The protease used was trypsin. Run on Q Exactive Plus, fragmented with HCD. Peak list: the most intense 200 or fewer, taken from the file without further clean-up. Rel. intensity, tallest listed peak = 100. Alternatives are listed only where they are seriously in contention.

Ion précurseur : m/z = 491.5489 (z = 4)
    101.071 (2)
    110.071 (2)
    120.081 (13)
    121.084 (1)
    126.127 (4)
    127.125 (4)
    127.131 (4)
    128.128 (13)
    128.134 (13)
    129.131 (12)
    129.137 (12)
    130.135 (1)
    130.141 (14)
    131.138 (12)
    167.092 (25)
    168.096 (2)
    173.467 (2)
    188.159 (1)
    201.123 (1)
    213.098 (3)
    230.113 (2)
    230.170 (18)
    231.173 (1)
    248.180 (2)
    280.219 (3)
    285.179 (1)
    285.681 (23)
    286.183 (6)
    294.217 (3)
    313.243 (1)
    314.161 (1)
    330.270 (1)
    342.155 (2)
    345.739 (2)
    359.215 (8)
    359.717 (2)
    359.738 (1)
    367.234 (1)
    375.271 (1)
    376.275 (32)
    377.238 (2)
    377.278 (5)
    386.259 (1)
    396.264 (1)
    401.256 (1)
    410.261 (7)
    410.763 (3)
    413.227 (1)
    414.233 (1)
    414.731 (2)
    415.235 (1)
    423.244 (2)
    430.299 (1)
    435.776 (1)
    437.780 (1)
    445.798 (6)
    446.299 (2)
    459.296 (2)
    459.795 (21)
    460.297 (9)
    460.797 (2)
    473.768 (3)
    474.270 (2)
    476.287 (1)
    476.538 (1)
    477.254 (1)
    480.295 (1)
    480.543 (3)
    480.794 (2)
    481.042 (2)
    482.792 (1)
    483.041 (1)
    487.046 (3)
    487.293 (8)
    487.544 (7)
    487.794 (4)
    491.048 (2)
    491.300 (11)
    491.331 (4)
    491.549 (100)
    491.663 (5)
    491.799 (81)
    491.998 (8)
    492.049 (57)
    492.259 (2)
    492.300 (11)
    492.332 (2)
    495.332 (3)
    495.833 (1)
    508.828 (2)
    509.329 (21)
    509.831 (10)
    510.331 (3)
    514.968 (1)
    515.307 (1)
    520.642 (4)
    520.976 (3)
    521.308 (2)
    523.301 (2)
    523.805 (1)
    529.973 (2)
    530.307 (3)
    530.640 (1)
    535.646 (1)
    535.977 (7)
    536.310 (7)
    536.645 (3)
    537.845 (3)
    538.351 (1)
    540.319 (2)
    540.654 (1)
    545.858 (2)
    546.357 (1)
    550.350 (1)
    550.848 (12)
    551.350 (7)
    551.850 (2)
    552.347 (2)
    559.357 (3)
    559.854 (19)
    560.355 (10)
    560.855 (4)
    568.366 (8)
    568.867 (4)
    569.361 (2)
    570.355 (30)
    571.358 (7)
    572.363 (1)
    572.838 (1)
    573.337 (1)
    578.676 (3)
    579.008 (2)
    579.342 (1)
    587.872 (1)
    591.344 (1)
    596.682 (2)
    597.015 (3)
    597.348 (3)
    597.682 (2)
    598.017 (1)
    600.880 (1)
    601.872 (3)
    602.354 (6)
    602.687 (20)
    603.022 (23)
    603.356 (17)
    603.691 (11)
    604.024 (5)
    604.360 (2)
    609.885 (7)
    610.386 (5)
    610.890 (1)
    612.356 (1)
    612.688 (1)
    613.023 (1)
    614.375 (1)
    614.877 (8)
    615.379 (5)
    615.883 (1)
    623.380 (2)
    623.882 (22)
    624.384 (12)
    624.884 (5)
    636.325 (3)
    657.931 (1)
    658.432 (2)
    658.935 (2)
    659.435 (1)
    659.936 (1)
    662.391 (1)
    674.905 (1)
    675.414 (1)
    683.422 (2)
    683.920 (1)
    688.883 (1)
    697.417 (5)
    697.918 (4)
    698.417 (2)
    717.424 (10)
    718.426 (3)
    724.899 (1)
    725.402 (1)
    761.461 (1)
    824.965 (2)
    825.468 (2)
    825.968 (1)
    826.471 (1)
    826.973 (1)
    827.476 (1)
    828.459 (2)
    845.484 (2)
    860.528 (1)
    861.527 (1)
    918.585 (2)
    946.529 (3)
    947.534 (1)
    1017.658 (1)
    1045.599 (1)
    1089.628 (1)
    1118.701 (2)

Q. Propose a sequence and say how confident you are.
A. (+229.16)-K(+229.16)MTVVTQFH(+57.02)K(+229.16)
Certainty: 90%

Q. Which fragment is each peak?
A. precursor++++ at 491.549 | precursor++++ isotope at 491.799 | precursor++++ 2nd isotope at 492.049 | y1 at 376.275 | y2 at 570.355 | y2++ at 285.681 | b7++ at 623.882 | b4++ at 459.795 | b5++ at 509.329 | b6++ at 559.854 | cleaved tag at 230.170 | tag reporter at 130.141 | Imm-F at 120.081 | tag reporter at 128.134 | tag reporter at 128.128 | tag reporter at 129.131 | tag reporter at 129.137 | tag reporter at 131.138 | b7++ isotope at 624.384 | b6-H2O++ at 550.848 | precursor++++ 3rd isotope at 492.300 | y3 at 717.424 | b6++ isotope at 560.355 | b5++ isotope at 509.831 | b4++ isotope at 460.297 | precursor-NH3++++ at 487.293 | y3++ at 359.215 | b7-H2O++ at 614.877 | b3++ at 410.261 | y2 isotope at 571.358 | precursor-NH3++++ isotope at 487.544 | b6-H2O++ isotope at 551.350 | y2++ isotope at 286.183 | b8++ at 697.417 | y1 isotope at 377.278 | b7-H2O++ isotope at 615.379 | b7++ 2nd isotope at 624.884 | b8++ isotope at 697.918 | tag reporter at 127.131 | tag reporter at 127.125 | b6++ 2nd isotope at 560.855 | tag reporter at 126.127 | precursor-NH3++++ 2nd isotope at 487.794 | y3 isotope at 718.426 | precursor-H2O++++ at 487.046 | y5++ at 473.768 | b5++ 2nd isotope at 510.331 | b3++ isotope at 410.763 | b9+++ isotope at 530.307 | b1++ at 294.217 | y5 at 946.529 | b9+++ at 529.973 | b4++ 2nd isotope at 460.797 | y3++ isotope at 359.717 | y4 at 845.484 | internal FH(+57.02) at 342.155 | b6-H2O++ 2nd isotope at 551.850 | y2-H2O at 552.347 | y4-NH3++ at 414.731 | y4++ at 423.244 | y5++ isotope at 474.270 | Imm-Q at 101.071 | internal TQ at 230.113 | y6++ at 523.301 | Imm-H at 110.071 | b8++ 2nd isotope at 698.417 | b4 at 918.585 | y4-NH3 at 828.459 | b6 at 1118.701 | b7-H2O++ 2nd isotope at 615.883 | b9+++ 2nd isotope at 530.640 | b5 at 1017.658 | b2++ at 359.738 | cleaved tag isotope at 231.173 | y4-NH3++ isotope at 415.235 | y5 isotope at 947.534 | tag reporter at 130.135 | y2 2nd isotope at 572.363 | Imm-F isotope at 121.084 | y6++ isotope at 523.805 | y7++ isotope at 573.337 | internal TV at 201.123 | y9++ at 688.883 | y4-H2O at 827.476 | y6 at 1045.599 | y7++ at 572.838 | b3-H2O++ at 401.256 | internal FH(+57.02)-CO at 314.161

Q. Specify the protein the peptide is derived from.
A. Glucanase (CTHT_0031000, G0S477, Chaetomium thermophilum), residues 304 to 313.

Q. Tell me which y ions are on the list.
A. y1, y2, y3, y4, y5, y6, y7 and y9.